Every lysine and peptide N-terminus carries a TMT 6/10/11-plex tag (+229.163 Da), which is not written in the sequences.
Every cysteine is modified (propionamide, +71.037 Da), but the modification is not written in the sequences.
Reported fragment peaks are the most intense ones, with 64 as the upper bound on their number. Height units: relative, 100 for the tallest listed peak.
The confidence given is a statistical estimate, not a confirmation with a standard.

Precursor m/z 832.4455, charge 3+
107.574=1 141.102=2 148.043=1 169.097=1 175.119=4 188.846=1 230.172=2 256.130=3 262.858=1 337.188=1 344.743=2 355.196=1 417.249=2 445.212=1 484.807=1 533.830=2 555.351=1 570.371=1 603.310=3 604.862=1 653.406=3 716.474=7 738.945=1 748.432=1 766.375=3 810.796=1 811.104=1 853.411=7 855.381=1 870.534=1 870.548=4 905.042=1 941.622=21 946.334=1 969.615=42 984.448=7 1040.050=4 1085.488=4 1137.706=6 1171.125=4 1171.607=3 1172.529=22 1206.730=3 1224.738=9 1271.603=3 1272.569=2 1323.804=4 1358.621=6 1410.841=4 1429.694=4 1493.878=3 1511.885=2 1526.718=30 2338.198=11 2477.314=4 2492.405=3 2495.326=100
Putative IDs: {"KEPGVPASVSTMSYGELER": "99%"}
PTMs: only the fixed ones
Chemical formula: C103[13C]8H181N25[15N]2O35S
Error: +0.1 ppm
Explained intensity: 85%
Bonds covered: 13 of 18
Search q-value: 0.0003
Source protein: Myosin-14 (Myh14, Q6URW6)
Taxon: Mus musculus
Measured neutral mass: 2494.315 Da
Order not fixed by the main ion series: K1-E2, P3-G4, P6-A7, G15-E16, L17-E18
Explained peaks:
107.574=1[?] 141.102=2[PA-CO internal] 148.043=1[?] 169.097=1[PA internal] 175.119=4[y1] 188.846=1[?] 230.172=2[cleaved tag] 256.130=3[PAS internal] 262.858=1[?] 337.188=1[?] 344.743=2[?] 355.196=1[VPAS internal] 417.249=2[y3] 445.212=1[?] 484.807=1[?] 533.830=2[?] 555.351=1[?] 570.371=1[?] 603.310=3[y5] 604.862=1[?] 653.406=3[b9-H2O²⁺] 716.474=7[b2] 738.945=1[?] 748.432=1[?] 766.375=3[y6] 810.796=1[?] 811.104=1[?] 853.411=7[y7] 855.381=1[?] 870.534=1[?] 870.548=4[b4] 905.042=1[?] 941.622=21[a5] 946.334=1[?] 969.615=42[b5] 984.448=7[y8] 1040.050=4[b16²⁺] 1085.488=4[y9] 1137.706=6[b7] 1171.125=4[?] 1171.607=3[?] 1172.529=22[y10] 1206.730=3[b8-H2O] 1224.738=9[b8] 1271.603=3[y11] 1272.569=2[?] 1323.804=4[b9] 1358.621=6[y12] 1410.841=4[b10] 1429.694=4[?] 1493.878=3[b11-H2O] 1511.885=2[b11] 1526.718=30[y14] 2338.198=11[?] 2477.314=4[?] 2492.405=3[?] 2495.326=100[precursor]

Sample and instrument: This one is from Mus musculus. Conditions of this sample: material: brain myelin; mixed conditions: wild type and FA2H knockout at 6, 13 and 17 months. Proteolytic enzyme: trypsin. Instrument: LTQ Orbitrap Velos. The software merged each recognised isotope cluster into one peak at charge 1.